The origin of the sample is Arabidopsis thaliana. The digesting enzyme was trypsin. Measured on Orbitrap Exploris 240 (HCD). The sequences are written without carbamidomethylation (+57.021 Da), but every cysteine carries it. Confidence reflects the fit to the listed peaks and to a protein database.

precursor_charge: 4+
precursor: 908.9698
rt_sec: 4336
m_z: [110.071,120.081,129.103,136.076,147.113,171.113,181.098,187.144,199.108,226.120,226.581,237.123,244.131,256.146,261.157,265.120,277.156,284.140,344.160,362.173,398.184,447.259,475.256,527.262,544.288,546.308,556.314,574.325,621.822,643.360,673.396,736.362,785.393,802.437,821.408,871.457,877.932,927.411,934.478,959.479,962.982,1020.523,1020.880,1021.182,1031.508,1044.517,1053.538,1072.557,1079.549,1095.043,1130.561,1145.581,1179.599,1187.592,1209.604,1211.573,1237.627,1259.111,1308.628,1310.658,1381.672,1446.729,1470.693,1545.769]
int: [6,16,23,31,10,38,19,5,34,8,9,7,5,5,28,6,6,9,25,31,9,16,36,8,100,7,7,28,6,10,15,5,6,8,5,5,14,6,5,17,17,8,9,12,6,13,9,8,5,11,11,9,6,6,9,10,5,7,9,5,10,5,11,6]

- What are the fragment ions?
  110.071 = H immonium, 129.103 = y(1)-H2O, 136.076 = Y immonium, 147.113 = y(1), 171.113 = a(2), 181.098 = b(2)-H2O, 199.108 = b(2), 237.123 = int TY-CO, 244.131 = y(2)-NH3, 256.146 = int PW-CO, 261.157 = y(2), 265.120 = int TY, 277.156 = int YL, 284.140 = int PW, 344.160 = b(3)-H2O, 362.173 = b(3), 398.184 = int PWN, 447.259 = a(4), 475.256 = b(4), 527.262 = y(4)-NH3, 544.288 = y(4), 556.314 = b(5)-H2O, 574.325 = b(5), 621.822 = b(11)-H2O²⁺, 643.360 = y(5), 673.396 = b(6), 785.393 = y(13)²⁺, 802.437 = b(7), 877.932 = y(15)²⁺, 934.478 = y(16)²⁺, 959.479 = y(8), 962.982 = y(17)²⁺, 1020.523 = y(27)³⁺, 1031.508 = b(9), 1044.517 = y(18)²⁺, 1053.538 = y(28)³⁺, 1072.557 = y(9), 1095.043 = y(19)²⁺, 1130.561 = y(20)²⁺, 1145.581 = y(30)³⁺, 1237.627 = y(22)²⁺, 1310.658 = y(11), 1470.693 = y(12)

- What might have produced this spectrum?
  PTYLVVENDKTLATYGINAVCTHLGCVVPWNK
Est. probability: 0.99

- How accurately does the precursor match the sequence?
  Calc. m/z 908.9615, error +9.2 ppm.